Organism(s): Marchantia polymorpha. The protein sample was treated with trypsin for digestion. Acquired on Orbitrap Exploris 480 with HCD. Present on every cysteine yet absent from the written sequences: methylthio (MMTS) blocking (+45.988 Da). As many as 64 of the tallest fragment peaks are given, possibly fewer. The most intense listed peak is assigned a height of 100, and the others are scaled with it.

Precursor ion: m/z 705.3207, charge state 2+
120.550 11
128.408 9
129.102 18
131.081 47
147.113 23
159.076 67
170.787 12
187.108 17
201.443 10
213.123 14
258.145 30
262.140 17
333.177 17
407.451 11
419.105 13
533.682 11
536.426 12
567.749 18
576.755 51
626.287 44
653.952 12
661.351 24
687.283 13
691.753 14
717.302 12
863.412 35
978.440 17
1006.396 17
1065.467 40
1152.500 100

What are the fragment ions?
129.102 y1-H2O
131.081 a2
147.113 y1
159.076 b2
187.108 internal VS
258.145 b3
262.140 y2
333.177 y3
567.749 y11-H2O^2+
576.755 y11^2+
626.287 y12^2+
661.351 y6
863.412 y8
978.440 y9
1065.467 y10
1152.500 y11

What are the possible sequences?
SAVSSDSDKAEADK (prob. 99%)

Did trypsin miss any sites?
After K9; 1 in total.

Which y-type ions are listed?
y1, y2, y3, y6, y8, y9, y10, y11 and y12.

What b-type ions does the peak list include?
b2 and b3.

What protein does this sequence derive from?
Clu domain-containing protein (Mp_6g08800, A0AAF6BQ08), residues 944 to 957.